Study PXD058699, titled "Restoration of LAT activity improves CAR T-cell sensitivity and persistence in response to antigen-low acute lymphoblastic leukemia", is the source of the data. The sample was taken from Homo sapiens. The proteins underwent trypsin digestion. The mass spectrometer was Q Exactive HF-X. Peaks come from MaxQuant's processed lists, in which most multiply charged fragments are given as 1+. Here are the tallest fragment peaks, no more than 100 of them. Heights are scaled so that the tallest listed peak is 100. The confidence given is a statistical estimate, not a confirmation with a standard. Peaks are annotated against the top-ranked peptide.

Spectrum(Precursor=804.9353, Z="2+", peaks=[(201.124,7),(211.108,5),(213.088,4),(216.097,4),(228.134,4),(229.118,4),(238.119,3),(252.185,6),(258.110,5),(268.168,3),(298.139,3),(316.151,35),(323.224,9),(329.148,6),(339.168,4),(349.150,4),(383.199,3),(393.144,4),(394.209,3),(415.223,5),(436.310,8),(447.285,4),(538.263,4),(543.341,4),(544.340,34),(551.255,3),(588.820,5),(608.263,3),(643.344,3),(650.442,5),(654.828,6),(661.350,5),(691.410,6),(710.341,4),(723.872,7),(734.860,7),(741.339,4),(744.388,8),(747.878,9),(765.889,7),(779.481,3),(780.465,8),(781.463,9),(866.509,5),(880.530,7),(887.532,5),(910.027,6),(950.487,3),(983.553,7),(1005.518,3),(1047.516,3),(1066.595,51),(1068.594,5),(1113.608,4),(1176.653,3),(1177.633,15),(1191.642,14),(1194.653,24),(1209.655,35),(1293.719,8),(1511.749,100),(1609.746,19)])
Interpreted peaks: y2 +TK[+4.0251] 252.185; y3 +A 323.224; y4 +I 436.310; y6 +TI 650.442; y7 +E 779.481; y8 +T 880.530; y10 +GE 1066.595; y11 +Q 1194.653; y12 +V 1293.719; b3 +SVE 316.151; b4 +V 415.223; y11-H2O 1176.653; y11-NH3 1177.633; y11-H2O 2+ 588.820; b3-H2O 298.139
Peptide call: SVEVQGETETIIATK[+4.0251]
How sure: 0.99
Molecular formula: C68H113[2H]4N17O27 | Calculated mass: 1607.8556 Da | Matched intensity: 32% | Backbone bonds with an ion: 9 of 14 | From protein: General vesicular transport factor p115 (USO1, O60763) | Location: 828-842 | Taxon: Homo sapiens | Order not fixed by the main ion series: S1-E3, G6-E7, T10-I11, T14-K15